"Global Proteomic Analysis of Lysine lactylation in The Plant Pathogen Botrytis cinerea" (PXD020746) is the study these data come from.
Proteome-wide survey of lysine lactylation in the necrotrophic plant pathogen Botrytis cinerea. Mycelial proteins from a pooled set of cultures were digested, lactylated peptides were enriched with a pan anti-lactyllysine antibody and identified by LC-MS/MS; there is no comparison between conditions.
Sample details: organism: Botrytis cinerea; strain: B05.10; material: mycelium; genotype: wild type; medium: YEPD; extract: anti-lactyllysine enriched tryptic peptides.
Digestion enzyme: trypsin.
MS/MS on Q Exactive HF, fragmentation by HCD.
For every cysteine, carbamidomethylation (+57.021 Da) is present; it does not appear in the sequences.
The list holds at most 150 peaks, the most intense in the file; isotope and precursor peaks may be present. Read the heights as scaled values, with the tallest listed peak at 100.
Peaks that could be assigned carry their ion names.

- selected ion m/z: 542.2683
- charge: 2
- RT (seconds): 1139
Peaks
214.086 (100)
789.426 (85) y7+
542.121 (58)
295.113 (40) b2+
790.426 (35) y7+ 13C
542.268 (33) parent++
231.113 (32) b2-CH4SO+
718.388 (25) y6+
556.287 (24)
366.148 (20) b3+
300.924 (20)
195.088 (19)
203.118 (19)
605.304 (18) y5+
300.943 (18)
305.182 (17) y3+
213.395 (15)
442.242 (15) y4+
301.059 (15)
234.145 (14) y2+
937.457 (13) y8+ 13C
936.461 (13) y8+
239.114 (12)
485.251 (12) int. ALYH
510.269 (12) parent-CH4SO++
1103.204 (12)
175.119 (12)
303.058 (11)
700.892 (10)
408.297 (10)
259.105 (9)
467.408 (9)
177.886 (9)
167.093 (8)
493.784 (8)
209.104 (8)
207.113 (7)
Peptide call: FM(ox)ALYHASK 99%
Modified residues: oxidation on M2; Monoisotopic mass: 1082.5219 Da; Error: +0.1 ppm; Matched intensity: 48%; Bonds covered: 7 of 8